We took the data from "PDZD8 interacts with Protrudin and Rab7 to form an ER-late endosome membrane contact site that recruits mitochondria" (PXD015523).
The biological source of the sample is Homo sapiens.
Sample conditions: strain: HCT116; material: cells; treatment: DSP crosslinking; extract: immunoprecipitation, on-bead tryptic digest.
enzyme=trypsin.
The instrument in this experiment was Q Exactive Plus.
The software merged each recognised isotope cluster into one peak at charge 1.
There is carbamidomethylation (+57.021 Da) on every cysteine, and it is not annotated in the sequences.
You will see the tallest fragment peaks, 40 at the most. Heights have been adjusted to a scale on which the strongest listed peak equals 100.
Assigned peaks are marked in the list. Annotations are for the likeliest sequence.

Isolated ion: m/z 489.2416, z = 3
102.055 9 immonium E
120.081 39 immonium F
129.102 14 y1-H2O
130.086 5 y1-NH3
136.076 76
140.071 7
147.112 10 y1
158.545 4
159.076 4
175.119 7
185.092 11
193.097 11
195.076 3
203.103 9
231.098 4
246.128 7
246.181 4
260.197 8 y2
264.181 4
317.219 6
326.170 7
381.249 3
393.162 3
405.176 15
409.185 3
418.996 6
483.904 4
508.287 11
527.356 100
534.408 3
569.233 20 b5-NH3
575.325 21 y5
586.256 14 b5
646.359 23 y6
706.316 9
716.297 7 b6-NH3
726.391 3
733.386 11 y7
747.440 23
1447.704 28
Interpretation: QDRGEFSASPMLK
Chance of being right: 0.99
Cleavages seen: 6 of 12 | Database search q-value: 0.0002 | Protein: Serine/arginine repetitive matrix protein 2 (SRRM2, Q9UQ35) | Species: Homo sapiens | Measured neutral mass: 1464.703 Da | Stretches of unproven order: Q1-E5, S9-M11